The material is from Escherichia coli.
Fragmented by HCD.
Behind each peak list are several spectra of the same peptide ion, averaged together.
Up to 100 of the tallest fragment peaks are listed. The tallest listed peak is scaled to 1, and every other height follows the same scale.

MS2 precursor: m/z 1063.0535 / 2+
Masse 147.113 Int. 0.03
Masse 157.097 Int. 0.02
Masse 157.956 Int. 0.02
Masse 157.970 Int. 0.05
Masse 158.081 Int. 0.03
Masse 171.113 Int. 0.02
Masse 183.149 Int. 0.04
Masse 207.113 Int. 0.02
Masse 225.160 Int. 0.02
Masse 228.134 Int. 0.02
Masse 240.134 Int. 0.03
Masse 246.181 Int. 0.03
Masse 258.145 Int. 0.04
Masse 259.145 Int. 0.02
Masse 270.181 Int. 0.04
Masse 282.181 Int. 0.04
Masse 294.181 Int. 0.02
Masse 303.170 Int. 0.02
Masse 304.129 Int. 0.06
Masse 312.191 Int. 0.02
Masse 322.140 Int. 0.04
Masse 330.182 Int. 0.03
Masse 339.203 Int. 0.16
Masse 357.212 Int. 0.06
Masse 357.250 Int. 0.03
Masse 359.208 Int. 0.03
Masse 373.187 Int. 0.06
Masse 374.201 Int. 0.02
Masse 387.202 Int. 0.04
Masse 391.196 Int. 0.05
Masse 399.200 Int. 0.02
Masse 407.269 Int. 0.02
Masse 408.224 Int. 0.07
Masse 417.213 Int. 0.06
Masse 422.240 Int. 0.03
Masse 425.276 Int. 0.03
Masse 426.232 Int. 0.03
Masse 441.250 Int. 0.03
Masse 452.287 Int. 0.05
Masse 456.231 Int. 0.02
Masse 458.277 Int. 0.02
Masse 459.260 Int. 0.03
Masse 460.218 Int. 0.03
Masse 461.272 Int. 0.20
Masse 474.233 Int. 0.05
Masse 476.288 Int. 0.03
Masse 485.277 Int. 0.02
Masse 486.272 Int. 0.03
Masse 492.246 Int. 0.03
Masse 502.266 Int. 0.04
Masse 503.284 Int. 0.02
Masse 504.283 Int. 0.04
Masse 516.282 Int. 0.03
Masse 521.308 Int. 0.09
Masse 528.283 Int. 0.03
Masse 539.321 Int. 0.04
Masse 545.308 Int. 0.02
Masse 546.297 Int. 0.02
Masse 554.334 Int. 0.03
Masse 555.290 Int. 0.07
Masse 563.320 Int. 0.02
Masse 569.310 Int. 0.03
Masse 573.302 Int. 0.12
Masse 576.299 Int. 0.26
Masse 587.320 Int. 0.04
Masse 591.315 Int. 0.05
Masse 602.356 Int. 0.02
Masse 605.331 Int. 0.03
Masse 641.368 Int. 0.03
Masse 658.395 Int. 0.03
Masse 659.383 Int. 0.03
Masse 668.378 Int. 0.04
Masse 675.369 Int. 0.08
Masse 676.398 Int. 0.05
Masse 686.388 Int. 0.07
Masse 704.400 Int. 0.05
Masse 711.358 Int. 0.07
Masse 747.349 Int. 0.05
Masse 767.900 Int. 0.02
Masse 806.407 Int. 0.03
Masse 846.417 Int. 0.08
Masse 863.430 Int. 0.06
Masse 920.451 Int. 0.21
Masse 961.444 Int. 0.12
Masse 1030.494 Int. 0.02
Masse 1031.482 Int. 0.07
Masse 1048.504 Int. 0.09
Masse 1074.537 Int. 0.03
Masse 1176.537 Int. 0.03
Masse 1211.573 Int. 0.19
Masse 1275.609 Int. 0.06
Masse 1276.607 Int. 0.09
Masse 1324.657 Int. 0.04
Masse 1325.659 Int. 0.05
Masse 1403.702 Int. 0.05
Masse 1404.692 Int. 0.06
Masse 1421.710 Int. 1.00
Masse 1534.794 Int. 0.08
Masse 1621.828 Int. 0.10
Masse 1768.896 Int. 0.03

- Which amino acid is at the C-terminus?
  Lysine (K)

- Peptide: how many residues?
  Residue count: 20.

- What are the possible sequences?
    VGLSFSLPIYQGGMVN[+0.9840]SQVK	99%

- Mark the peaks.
  147.113 → y1
157.097 → b2
171.113 → GL internal
228.134 → QV internal
240.134 → GLS-H2O internal
246.181 → y2
258.145 → GLS internal
259.145 → GLS internal iso1
270.181 → b3
304.129 → SFS-H2O internal
322.140 → SFS internal
339.203 → b4-H2O
357.212 → b4
374.201 → PIY internal
461.272 → y4
476.288 → a5
486.272 → b5-H2O
502.266 → PIYQ internal
504.283 → b5
563.320 → a6
573.302 → b6-H2O
576.299 → y5
591.315 → b6
675.369 → y6
676.398 → a7
686.388 → b7-H2O
704.400 → b7
711.358 → y13²⁺
767.900 → y14²⁺
806.407 → y7
863.430 → y8
920.451 → y9
1030.494 → y10-H2O
1031.482 → y10-NH3
1048.504 → y10
1211.573 → y11
1324.657 → y12
1325.659 → y12 iso1
1403.702 → y13-H2O
1404.692 → y13-NH3
1421.710 → y13
1534.794 → y14
1621.828 → y15
1768.896 → y16

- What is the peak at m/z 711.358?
  m/z 711.358 = y13²⁺; the last 13 residues (PIYQGGMVNSQVK), charge 2+.